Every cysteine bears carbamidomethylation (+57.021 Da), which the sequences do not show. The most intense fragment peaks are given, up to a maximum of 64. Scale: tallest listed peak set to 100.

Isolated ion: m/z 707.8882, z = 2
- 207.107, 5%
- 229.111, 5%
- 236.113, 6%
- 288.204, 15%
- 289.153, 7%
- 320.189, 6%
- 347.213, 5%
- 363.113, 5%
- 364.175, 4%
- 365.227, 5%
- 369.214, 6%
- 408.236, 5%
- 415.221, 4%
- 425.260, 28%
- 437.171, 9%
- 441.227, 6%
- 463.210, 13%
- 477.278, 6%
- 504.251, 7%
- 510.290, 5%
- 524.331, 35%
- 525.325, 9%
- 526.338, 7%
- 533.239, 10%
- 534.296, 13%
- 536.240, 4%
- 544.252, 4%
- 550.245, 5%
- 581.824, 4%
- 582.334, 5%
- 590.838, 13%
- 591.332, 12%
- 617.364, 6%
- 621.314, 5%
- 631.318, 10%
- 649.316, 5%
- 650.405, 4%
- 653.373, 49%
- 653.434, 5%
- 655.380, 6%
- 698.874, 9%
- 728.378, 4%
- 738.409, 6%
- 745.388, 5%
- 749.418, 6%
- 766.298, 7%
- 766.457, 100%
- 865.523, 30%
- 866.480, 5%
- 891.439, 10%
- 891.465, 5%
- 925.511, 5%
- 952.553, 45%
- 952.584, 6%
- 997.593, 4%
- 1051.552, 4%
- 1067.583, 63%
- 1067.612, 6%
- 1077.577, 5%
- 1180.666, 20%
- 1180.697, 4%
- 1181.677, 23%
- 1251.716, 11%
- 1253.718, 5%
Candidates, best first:
#1 YAIDSVLEVHIR 99%
Monoisotopic mass: 1413.7616 Da | Share of listed intensity explained: 66% | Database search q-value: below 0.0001 | Protein match: Intermembrane lipid transfer protein VPS13C (VPS13C, Q709C8) | Residues: 376-387 | Organism: Homo sapiens | Precursor neutral mass: 1413.762 Da | Order not shown by the fragments: I11-R12
Interpreted peaks: 766.457 is y6, 1067.583 is y9, 653.373 is y5, 952.553 is y8, 524.331 is y4, 865.523 is y7, 425.260 is y3, 1181.677 is y10 isotope, 1180.666 is y10, 288.204 is y2, 534.296 is y9++, 590.838 is y10++, 1251.716 is y11, 891.439 is b8, 698.874 is prec-H2O++, 749.418 is y6-NH3, 649.316 is b6, 550.245 is b5, 408.236 is y3-NH3, 581.824 is y10-H2O++, 415.221 is IDSV internal

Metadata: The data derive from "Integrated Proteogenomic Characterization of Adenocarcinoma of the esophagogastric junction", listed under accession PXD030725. Sample organism: Homo sapiens. Sample conditions: material: esophagogastric junction tissue. Proteolysis: trypsin. Measured on autoflex.